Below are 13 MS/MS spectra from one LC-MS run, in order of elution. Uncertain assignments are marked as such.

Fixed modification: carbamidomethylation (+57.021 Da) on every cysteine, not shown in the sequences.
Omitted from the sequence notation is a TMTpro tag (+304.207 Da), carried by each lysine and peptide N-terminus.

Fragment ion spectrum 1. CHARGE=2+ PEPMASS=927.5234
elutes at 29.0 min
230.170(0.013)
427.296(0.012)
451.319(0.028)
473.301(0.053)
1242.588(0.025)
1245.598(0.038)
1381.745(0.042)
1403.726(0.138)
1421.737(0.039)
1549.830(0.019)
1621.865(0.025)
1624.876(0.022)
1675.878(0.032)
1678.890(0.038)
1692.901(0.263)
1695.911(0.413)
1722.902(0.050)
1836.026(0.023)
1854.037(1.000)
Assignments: no assignments
Best hit: unassigned

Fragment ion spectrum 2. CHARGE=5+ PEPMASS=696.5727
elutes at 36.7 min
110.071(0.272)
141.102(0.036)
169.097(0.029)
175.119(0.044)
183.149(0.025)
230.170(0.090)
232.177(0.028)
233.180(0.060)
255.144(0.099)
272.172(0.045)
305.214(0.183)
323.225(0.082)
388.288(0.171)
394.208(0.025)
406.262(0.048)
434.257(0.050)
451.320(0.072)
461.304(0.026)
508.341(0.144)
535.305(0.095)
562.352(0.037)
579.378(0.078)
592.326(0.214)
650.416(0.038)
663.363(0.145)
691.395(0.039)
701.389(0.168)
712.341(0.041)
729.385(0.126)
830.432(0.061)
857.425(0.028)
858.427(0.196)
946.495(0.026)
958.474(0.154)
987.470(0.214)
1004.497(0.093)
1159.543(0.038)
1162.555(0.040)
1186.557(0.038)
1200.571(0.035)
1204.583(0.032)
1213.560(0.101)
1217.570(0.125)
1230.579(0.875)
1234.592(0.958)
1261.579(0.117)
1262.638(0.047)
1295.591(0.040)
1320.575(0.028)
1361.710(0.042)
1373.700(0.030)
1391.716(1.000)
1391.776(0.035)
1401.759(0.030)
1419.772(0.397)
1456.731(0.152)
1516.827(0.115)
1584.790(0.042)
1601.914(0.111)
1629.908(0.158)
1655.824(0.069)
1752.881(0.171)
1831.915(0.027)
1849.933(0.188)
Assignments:
451.320 → y1 +K
508.341 → y2 +G
579.378 → y3 +A
650.416 → y4 +A
1456.731 → y12
1584.790 → y13 +Q
1655.824 → y14 +A
1752.881 → y15 +P
1849.933 → y16 +P
406.262 → b1 +T
535.305 → b2 +E
592.326 → b3 +G
729.385 → b4 +H
858.427 → b5 +E
987.470 → b6 +E
1419.772 → b7 +K
1516.827 → b8 +P
1629.908 → b9 +L
562.352 → y3-NH3
1831.915 → y16-H2O
1401.759 → b7-H2O
701.389 → b7-H2O^2
830.432 → a5
1391.776 → a7
1601.914 → a9
394.208 → internal PPAQ
691.395 → internal EEK
110.071 → H immonium
305.214 → whole tag
Best hit: TEGHEEKPLPPAQSQTQEGGPAAGK plus a sodium ion in place of a proton (+21.982 Da), site not determined [very likely]
Organism: Rattus norvegicus

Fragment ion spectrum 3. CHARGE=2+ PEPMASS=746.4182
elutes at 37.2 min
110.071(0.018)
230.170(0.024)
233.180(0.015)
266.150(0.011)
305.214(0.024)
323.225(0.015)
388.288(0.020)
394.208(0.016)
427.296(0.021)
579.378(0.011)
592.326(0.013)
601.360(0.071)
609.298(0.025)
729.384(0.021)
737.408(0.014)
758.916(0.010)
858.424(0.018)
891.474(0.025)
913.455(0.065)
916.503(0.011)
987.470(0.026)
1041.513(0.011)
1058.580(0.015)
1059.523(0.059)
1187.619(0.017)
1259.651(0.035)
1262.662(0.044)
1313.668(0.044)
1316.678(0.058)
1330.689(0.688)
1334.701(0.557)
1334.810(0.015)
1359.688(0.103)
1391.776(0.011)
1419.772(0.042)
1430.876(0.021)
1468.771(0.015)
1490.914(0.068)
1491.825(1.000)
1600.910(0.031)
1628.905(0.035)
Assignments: no assignments
Best hit: unassigned

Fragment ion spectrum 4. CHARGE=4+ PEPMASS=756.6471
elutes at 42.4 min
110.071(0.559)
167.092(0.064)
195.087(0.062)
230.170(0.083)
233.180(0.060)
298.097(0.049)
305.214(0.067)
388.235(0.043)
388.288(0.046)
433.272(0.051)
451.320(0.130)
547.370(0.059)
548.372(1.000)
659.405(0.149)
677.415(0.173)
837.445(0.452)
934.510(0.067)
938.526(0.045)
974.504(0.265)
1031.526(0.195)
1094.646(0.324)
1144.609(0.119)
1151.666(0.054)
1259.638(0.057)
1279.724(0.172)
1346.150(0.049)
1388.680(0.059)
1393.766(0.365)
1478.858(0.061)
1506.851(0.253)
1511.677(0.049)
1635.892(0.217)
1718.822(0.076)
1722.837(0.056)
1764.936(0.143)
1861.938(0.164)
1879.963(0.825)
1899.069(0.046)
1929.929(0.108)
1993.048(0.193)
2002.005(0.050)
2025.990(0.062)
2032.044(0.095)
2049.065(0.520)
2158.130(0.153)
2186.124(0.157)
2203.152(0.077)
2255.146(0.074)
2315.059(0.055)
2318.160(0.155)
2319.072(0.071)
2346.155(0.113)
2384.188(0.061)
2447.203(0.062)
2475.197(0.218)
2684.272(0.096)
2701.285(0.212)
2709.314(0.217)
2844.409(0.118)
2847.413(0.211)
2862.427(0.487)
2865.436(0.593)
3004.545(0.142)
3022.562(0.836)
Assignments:
451.320 → y1 +K
548.372 → y2 +P
677.415 → y3 +E
837.445 → y4 +C
974.504 → y5 +H
1031.526 → y6 +G
1144.609 → y7 +L
1259.638 → y8 +D
1388.680 → y9 +E
1929.929 → y14
433.272 → b1 +Q
1094.646 → b4 +KNN(deam)
1151.666 → b5 +G
1279.724 → b6 +Q
1393.766 → b7 +N
1506.851 → b8 +L
1635.892 → b9 +E
1764.936 → b10 +E
1879.963 → b11 +D
1993.048 → b12 +L
659.405 → y3-H2O
1861.938 → b11-H2O
2032.044 → b13-H2O
1478.858 → a8
167.092 → internal GH-CO
195.087 → internal GH
298.097 → internal HC
110.071 → H immonium
305.214 → whole tag
Best hit: QKNN(deam)GQNLEEDLGHCEPK [very likely]; alternatively QKN(deam)NGQNLEEDLGHCEPK [long shot]
Positional isomers that this scan does not fully resolve.
Organism: Rattus norvegicus

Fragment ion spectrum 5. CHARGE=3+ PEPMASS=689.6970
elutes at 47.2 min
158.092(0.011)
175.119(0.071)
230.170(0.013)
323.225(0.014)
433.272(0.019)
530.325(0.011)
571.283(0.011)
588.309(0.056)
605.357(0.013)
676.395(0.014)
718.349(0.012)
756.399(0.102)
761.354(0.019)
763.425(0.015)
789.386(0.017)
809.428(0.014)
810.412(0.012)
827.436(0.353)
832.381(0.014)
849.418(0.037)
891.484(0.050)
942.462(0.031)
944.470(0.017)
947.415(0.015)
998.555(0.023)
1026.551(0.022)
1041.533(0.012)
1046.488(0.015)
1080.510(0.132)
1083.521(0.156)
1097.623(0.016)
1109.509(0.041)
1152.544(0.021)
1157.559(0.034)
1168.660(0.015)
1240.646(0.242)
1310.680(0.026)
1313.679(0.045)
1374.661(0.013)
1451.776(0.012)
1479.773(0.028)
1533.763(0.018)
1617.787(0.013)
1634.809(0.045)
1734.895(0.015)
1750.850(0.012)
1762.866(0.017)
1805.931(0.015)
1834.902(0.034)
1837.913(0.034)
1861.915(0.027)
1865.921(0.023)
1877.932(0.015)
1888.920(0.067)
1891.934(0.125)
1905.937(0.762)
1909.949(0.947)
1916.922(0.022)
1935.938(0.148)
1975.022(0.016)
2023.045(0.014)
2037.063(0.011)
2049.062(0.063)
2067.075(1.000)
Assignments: no assignments
Best hit: none found

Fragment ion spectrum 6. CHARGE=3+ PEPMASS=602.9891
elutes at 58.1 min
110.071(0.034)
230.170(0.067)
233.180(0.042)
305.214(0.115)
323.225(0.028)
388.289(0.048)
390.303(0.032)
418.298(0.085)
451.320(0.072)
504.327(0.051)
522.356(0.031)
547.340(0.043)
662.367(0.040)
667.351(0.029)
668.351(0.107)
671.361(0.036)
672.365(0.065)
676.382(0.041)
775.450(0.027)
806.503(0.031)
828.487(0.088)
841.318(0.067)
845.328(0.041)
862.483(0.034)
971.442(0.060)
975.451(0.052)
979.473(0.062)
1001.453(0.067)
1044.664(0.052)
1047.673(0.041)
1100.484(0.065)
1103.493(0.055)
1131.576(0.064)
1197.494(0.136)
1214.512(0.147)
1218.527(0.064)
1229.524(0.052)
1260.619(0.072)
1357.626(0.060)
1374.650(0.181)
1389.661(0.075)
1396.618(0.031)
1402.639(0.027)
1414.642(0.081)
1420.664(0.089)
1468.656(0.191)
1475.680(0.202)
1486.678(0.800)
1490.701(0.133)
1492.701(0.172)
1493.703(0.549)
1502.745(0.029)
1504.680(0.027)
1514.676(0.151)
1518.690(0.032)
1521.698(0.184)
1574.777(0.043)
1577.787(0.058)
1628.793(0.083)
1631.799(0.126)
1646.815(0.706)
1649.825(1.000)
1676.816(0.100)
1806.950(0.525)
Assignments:
451.320 → y1 +K
806.503 → y4 +QIN
1131.576 → y7 +GMD(na)
1260.619 → y8 +E
1389.661 → y9 +E
418.298 → b1 +I
547.340 → b2 +E
676.382 → b3 +E
1001.453 → b6 +GMD(na)
390.303 → a1
1806.950 → parent
305.214 → whole tag
Best hit: IEEGMDQINK, carrying a sodium ion in place of a proton (+21.982 Da) at an undetermined site [toss-up]

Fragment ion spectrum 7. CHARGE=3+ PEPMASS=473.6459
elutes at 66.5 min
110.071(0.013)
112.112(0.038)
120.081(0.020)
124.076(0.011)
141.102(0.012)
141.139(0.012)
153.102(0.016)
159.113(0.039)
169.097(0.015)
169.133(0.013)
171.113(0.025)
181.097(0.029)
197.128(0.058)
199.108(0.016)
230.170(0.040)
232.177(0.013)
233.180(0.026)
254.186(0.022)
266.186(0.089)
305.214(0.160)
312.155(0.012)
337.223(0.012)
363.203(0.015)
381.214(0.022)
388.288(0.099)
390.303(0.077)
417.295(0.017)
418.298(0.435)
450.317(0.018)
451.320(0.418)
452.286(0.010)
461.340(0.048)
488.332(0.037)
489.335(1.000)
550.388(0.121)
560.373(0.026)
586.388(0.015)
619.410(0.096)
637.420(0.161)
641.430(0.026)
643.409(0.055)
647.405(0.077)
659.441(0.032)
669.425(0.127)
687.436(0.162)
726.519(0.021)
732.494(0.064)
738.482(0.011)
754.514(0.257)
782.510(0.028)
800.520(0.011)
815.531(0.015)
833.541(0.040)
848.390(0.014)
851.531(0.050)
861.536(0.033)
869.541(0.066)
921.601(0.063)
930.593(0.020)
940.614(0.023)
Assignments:
451.320 → y1 +K
550.388 → y2 +V
619.410 → y3 +S(-h2o)
732.494 → y4 +L
833.541 → y5 +T
930.593 → y6 +P
418.298 → b1 +L
489.335 → b2 +A
586.388 → b3 +P
687.436 → b4 +T
800.520 → b5 +L
869.541 → b6 +S(-h2o)
815.531 → y5-H2O
669.425 → b4-H2O
782.510 → b5-H2O
851.531 → b6-H2O
390.303 → a1
461.340 → a2
659.441 → a4
141.102 → internal AP-CO
169.097 → internal AP
171.113 → internal PT-CO
181.097 → internal PT-H2O
199.108 → internal PT
381.214 → internal PTLS(-h2o)
305.214 → whole tag
Best hit: LAPTLS(-h2o)VK [likely]

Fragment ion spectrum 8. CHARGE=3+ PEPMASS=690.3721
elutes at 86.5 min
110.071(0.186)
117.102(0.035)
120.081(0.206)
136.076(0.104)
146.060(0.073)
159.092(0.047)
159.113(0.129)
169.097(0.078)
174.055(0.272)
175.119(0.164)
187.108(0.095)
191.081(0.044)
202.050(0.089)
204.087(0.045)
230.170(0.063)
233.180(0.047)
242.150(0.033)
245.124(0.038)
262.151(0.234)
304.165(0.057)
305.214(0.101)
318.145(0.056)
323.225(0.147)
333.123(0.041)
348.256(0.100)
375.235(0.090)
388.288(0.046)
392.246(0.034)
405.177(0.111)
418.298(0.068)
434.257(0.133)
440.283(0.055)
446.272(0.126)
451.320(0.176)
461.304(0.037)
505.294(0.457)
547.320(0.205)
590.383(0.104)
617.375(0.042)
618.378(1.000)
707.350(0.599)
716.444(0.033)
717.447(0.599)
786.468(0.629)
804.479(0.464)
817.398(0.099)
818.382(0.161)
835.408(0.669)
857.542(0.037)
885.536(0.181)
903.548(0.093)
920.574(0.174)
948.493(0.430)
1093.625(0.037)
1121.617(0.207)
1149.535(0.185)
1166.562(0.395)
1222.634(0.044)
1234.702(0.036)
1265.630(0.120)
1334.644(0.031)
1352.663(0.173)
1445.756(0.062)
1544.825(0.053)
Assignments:
175.119 → y1 +R
262.151 → y2 +S
375.235 → y3 +I
446.272 → y4 +A
547.320 → y5 +T
707.350 → y6 +C
835.408 → y7 +Q
948.493 → y8 +L
1166.562 → y9 +W(diox)
1265.630 → y10 +V
1352.663 → y11 +S
434.257 → b1 +E
505.294 → b2 +A
618.378 → b3 +L
717.447 → b4 +V
804.479 → b5 +S
903.548 → b6 +V
1121.617 → b7 +W(diox)
1234.702 → b8 +L
245.124 → y2-NH3
817.398 → y7-H2O
818.382 → y7-NH3
1149.535 → y9-NH3
1334.644 → y11-H2O
786.468 → b5-H2O
885.536 → b6-H2O
590.383 → a3
1093.625 → a7
159.113 → internal VS-CO
169.097 → internal VS-H2O
187.108 → internal VS
242.150 → internal LQ
318.145 → internal VW(diox)
333.123 → internal CTA
405.177 → internal SVW(diox)
159.092 → W immonium
305.214 → whole tag
Best hit: EALVSVW(diox)LQCTAISR [very likely]
Organism: Rattus norvegicus

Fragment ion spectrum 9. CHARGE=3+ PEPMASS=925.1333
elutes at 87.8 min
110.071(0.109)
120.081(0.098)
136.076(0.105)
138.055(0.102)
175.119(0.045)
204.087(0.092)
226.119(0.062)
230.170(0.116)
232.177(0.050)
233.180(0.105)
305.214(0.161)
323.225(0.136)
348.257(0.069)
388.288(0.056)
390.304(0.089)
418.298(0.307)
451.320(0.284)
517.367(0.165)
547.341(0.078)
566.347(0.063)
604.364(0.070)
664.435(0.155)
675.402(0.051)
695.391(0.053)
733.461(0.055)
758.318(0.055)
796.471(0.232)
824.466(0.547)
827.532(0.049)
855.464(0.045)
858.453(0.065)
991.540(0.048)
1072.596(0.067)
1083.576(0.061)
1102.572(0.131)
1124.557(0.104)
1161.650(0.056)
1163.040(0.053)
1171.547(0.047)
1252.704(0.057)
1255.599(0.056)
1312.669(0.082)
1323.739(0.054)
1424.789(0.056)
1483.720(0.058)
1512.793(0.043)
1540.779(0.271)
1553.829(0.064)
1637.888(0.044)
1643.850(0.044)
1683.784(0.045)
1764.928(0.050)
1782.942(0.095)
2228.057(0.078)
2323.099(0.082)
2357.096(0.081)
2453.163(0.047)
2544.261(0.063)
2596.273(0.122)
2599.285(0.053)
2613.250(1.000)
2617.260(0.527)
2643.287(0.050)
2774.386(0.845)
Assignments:
451.320 → y1 +K
566.347 → y2 +D
695.391 → y3 +E
858.453 → y4 +Y
1102.572 → y6 +PF
1483.720 → y9 +VE(na)M
1683.784 → y11 +AE
418.298 → b1 +L
547.341 → b2 +E
604.364 → b3 +G
675.402 → b4 +A
991.540 → b8
1161.650 → b10 +VA
1540.779 → b13 +EVE(na)
1072.596 → b9-H2O
390.304 → a1
1512.793 → a13
120.081 → F immonium
136.076 → Y immonium
305.214 → whole tag
Best hit: LEGAGSATVAEVEMPFYEDK + a sodium ion in place of a proton (+21.982 Da) (site open) [very likely]
Organism: Rattus norvegicus

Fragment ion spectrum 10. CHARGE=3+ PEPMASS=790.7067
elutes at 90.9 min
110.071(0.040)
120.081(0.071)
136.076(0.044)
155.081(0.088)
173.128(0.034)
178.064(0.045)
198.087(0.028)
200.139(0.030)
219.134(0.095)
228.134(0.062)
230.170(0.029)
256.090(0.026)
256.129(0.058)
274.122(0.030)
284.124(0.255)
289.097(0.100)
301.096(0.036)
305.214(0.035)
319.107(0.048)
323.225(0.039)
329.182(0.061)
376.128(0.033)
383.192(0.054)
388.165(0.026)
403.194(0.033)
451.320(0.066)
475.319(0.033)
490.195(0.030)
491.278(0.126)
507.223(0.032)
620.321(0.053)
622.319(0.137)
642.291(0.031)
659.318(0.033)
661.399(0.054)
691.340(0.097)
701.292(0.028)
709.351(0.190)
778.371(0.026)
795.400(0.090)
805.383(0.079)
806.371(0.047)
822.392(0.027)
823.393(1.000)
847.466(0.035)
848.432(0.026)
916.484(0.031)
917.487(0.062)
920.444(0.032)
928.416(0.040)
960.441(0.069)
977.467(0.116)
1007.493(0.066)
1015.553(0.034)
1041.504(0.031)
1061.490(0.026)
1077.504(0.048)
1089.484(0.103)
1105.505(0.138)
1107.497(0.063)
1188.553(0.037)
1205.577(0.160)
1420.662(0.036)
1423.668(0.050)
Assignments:
219.134 → y2 +SL
507.223 → y4 +CQ
491.278 → b2 +GE
622.319 → b3 +M
709.351 → b4 +S
823.393 → b5 +N
920.444 → b6 +P
977.467 → b7 +G
1205.577 → b9 +EV
329.182 → y3-H2O
490.195 → y4-NH3
691.340 → b4-H2O
805.383 → b5-H2O
806.371 → b5-NH3
960.441 → b7-NH3
1089.484 → b8-NH3
1188.553 → b9-NH3
795.400 → a5
155.081 → internal PG
200.139 → internal LN-CO
228.134 → internal LN
274.122 → internal LC
284.124 → internal PGE
289.097 → internal CQ
301.096 → internal CSA-H2O
319.107 → internal CSA
376.128 → internal CQS
383.192 → internal PGEV
388.165 → internal NLC
305.214 → whole tag
Best hit: GEMSNPGEVCSALNLCQSL [near certain]
Organism: Rattus norvegicus

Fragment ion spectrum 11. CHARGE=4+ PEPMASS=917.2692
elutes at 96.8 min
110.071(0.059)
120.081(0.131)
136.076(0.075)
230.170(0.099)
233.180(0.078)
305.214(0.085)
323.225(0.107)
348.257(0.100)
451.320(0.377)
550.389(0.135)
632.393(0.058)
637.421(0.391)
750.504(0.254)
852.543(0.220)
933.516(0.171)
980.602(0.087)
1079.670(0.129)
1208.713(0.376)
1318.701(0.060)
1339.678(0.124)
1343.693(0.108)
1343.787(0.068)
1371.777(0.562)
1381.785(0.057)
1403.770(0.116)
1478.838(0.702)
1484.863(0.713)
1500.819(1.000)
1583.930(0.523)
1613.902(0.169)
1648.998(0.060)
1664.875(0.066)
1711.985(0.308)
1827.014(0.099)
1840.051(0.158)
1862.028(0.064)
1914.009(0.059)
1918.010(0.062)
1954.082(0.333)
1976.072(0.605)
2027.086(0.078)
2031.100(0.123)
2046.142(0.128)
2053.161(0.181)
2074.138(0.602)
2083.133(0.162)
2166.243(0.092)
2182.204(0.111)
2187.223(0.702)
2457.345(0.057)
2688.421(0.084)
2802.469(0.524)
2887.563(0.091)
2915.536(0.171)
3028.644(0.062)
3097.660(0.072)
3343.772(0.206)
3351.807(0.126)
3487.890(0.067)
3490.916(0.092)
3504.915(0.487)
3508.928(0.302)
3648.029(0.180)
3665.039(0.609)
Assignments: no assignments
Best hit: unassigned

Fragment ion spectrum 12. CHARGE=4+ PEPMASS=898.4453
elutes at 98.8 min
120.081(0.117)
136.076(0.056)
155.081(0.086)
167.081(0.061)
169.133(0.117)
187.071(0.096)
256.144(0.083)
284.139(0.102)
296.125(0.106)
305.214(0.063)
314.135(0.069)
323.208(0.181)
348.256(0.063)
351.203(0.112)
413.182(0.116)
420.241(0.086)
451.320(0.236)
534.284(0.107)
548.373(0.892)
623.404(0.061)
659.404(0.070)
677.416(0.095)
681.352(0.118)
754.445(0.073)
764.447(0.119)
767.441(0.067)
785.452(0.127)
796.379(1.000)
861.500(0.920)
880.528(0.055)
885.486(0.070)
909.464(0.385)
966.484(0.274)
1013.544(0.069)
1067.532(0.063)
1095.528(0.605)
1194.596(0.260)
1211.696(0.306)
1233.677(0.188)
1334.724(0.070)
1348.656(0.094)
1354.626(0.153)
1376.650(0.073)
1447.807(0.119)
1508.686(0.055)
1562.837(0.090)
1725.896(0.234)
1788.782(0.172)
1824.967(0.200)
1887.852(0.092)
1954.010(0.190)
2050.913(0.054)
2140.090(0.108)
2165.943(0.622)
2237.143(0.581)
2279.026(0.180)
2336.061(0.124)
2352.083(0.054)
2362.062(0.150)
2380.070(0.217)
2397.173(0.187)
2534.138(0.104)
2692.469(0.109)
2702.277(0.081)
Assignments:
451.320 → y1 +K
548.373 → y2 +P
677.416 → y3 +E
764.447 → y4 +S
861.500 → y5 +P
1211.696 → y9
1954.010 → y15
2140.090 → y16 +W
2237.143 → y17 +P
2397.173 → y18 +C
420.241 → b1 +D
534.284 → b2 +N
681.352 → b3 +F
796.379 → b4 +D
909.464 → b5 +I
966.484 → b6 +G
1095.528 → b7 +E
1194.596 → b8 +V
1354.626 → b9 +C
1788.782 → b12 +PWE(na)
1887.852 → b13 +V
2050.913 → b14 +Y
2165.943 → b15 +D
2279.026 → b16 +L
2380.070 → b17 +T
2534.138 → b19 +PG
659.404 → y3-H2O
2362.062 → b17-H2O
1067.532 → a7
2352.083 → a17
155.081 → internal PG
187.071 → internal GE
256.144 → internal PW-CO
284.139 → internal PW
296.125 → internal PSE-H2O
314.135 → internal PSE
351.203 → internal PGPV
120.081 → F immonium
136.076 → Y immonium
305.214 → whole tag
Best hit: DNFDIGEVCPWEVYDLTPGPVPSEPK with a sodium ion in place of a proton (+21.982 Da); the site is not settled [very likely]
Organism: Rattus norvegicus

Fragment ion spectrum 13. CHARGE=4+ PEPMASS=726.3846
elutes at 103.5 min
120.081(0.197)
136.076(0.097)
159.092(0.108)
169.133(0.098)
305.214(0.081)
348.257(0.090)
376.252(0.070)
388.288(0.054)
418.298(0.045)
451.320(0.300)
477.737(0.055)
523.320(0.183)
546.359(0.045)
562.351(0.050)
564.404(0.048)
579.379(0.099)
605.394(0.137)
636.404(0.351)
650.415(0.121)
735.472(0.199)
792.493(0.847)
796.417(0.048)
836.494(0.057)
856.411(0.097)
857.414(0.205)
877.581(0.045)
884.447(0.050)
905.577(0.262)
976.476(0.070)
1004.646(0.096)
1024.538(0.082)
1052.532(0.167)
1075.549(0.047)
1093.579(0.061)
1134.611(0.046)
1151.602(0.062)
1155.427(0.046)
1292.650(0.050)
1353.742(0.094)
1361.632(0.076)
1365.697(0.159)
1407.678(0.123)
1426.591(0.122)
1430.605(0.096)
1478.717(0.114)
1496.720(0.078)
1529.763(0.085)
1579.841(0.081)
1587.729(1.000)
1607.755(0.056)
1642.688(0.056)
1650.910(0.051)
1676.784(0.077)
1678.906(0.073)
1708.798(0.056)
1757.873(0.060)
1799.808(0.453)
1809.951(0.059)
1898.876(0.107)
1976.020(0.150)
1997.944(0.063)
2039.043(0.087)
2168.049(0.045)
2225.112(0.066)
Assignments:
451.320 → y1 +K
579.379 → y2 +Q
650.415 → y3 +A
836.494 → y4 +W
1093.579 → y6 +PC
1587.729 → y10
1799.808 → y12 +PD
1898.876 → y13 +V
1997.944 → y14 +V
2168.049 → y16 +GI
376.252 → b1 +A
523.320 → b2 +F
636.404 → b3 +L
735.472 → b4 +V
792.493 → b5 +G
905.577 → b6 +I
1004.646 → b7 +V
1579.841 → b12
1678.906 → b13 +V
1809.951 → b14 +M
562.351 → y2-NH3
348.257 → a1
877.581 → a6
1650.910 → a13
120.081 → F immonium
159.092 → W immonium
305.214 → whole tag
Best hit: AFLVGIVVPDPEVMPCWAQK + a calcium ion in place of two protons (+37.947 Da) (site open) [very likely]
Organism: Rattus norvegicus

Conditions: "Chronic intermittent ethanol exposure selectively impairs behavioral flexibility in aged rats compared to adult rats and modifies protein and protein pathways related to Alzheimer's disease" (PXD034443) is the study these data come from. This sample is of Rattus norvegicus origin. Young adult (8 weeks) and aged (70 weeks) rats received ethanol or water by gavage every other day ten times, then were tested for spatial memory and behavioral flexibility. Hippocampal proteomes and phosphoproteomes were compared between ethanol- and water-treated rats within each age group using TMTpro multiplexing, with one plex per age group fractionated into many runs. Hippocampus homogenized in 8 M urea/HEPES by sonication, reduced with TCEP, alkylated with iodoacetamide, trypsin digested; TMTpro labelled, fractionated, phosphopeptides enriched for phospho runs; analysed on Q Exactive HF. Sample details: material: hippocampus; time: aged (70 weeks old at start); tmt mix: ethanol gavage and water gavage rats; fraction: 19. The proteins were cleaved with trypsin. Acquired on Q Exactive HF.